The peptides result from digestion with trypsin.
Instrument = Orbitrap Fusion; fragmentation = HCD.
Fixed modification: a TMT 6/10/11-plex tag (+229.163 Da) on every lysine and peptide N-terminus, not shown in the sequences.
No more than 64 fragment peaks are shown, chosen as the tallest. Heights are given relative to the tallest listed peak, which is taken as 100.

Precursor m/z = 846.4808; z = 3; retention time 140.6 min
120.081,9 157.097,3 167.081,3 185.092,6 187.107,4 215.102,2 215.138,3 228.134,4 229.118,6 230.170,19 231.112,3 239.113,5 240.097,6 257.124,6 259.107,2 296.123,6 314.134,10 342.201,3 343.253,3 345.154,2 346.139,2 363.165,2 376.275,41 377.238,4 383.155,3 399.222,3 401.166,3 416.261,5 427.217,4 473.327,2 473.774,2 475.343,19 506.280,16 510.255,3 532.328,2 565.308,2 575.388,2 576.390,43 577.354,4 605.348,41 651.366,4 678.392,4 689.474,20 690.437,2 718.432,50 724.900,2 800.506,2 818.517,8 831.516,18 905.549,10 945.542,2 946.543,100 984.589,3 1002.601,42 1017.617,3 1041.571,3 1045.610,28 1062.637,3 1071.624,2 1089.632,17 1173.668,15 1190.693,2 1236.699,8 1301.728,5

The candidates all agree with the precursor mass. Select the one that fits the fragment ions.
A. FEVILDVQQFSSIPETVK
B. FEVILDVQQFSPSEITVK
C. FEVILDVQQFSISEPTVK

Select B (FEVILDVQQFSPSEITVK). b and y ions that find a matching peak: 15 for A, 18 for B and 15 for C.

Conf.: 0.99
Annotated peaks: {"120.081": "Imm-F", "157.097": "SP-CO internal", "167.081": "SP-H2O internal", "185.092": "SP internal", "187.107": "DV-CO internal", "215.102": "DV internal", "215.138": "IT internal", "228.134": "VQ internal", "229.118": "EV internal", "230.170": "intact tag", "257.124": "QQ internal", "296.123": "PSE-H2O internal", "314.134": "PSE internal", "342.201": "EVI internal", "345.154": "QFS-H2O internal", "363.165": "QFS internal", "376.275": "y(1)+", "377.238": "b(1)+", "401.166": "SPSE internal", "427.217": "PSEI internal", "475.343": "y(2)+", "506.280": "b(2)+", "576.390": "y(3)+", "577.354": "a(3)+", "605.348": "b(3)+", "689.474": "y(4)+", "690.437": "a(4)+", "718.432": "b(4)+", "800.506": "y(5)-H2O+", "818.517": "y(5)+", "831.516": "b(5)+", "905.549": "y(6)+", "946.543": "b(6)+", "984.589": "y(7)-H2O+", "1002.601": "y(7)+", "1017.617": "a(7)+", "1045.610": "b(7)+", "1071.624": "y(8)-H2O+", "1089.632": "y(8)+", "1173.668": "b(8)+", "1236.699": "y(9)+", "1301.728": "b(9)+"}